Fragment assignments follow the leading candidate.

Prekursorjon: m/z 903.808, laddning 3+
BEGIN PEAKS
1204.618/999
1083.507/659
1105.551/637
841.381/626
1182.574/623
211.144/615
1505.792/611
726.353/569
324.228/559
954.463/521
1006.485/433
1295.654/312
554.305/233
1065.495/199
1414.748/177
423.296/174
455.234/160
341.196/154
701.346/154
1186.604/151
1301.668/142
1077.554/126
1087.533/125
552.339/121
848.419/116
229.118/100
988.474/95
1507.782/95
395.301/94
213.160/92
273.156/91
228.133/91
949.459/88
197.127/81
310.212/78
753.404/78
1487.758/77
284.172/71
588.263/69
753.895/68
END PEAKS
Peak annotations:
mz,ion
284.172,y2+
341.196,y3+
455.234,y4+
554.305,y5+
726.353,y7+
841.381,y8+
954.463,y9+
1083.507,y10+
1182.574,y11+
1295.654,y12+
1505.792,y14+
753.404,y14++
273.156,b2+
588.263,b5+
701.346,b6+
848.419,b7+
949.459,b8+
1006.485,b9+
1105.551,b10+
1204.618,b11+
1301.668,b12+
1414.748,b13+
1065.495,y10-H2O+
988.474,b9-H2O+
1087.533,b10-H2O+
1186.604,b11-H2O+
1077.554,a10+
197.127,internal-VP
211.144,internal-PI
213.160,internal-LV
229.118,internal-VE
310.212,internal-VPI
324.228,internal-PIL
423.296,internal-VPIL
552.339,internal-PILVE
Interpretation: [Carbamidomethyl]-SKGEELFTGVVPILVELDGDVNGHK (tentative); SK[Carbamidomethyl]GEELFTGVVPILVELDGDVNGHK (speculative)
Same sequence; the site is what is uncertain.
Neutral mass: 2708.402 Da

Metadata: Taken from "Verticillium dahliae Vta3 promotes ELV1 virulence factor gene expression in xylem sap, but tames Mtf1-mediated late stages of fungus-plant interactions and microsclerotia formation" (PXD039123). The biological material was derived from Verticillium dahliae JR2. Mycelium grown 5 days in potato dextrose medium; protein extraction, GFP-Trap agarose pull-down, chloroform-methanol extraction, trypsin digest with RapiGest, StageTip cleanup; nanoLC-MS/MS on Q Exactive HF (HCD), MaxQuant/Perseus label-free analysis. Recorded for this sample: strain: JR2; material: mycelium; medium: potato dextrose medium; time: 5 days growth; extract: GFP-Trap pull-down eluate. Protein digestion was performed with trypsin. The instrument was Q Exactive HF. Where isotope peaks gave a fragment's charge, it was converted to its singly charged m/z.